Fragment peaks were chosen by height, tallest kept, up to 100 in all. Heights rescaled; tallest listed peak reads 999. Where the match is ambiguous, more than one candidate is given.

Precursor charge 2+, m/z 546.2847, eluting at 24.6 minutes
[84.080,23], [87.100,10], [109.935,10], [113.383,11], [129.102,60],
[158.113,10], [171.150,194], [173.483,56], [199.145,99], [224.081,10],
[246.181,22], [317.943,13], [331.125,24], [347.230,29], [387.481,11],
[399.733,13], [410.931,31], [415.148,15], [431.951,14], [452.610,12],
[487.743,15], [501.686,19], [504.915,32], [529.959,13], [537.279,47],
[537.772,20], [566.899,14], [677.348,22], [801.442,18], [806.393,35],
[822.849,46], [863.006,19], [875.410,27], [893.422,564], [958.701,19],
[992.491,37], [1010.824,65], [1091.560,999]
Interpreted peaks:
84.080,K-NH3 immonium
171.150,a2
199.145,b2
246.181,y2
331.125,TND internal
347.230,y3
487.743,b9^2
537.279,parent-H2O^2
537.772,parent-NH3^2
677.348,y6
806.393,y7
875.410,y8-H2O
893.422,y8
992.491,y9
1091.560,parent
Top candidate: VVSETNDTKV (99%)
Modifications: none; Molecular formula: C45H78N12O19; Monoisotopic mass: 1090.5506 Da; Explained intensity: 81%; Organism: Homo sapiens; Neutral mass: 1090.555 Da; Residues whose order the peaks leave open: T5-D7

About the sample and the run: Species: Homo sapiens. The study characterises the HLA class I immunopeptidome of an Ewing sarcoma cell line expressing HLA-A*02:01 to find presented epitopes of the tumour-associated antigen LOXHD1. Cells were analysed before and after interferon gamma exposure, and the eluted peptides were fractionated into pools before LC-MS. Sample details: run type: fraction series; strain: SK-N-MC expressing HLA-A*02:01; material: cells; health: Ewing sarcoma; treatment: untreated; extract: HLA class I peptides (bb7.2 immunoprecipitation); fraction: 8. The peptides were not produced by a protease digestion step. The instrument used was Orbitrap Fusion.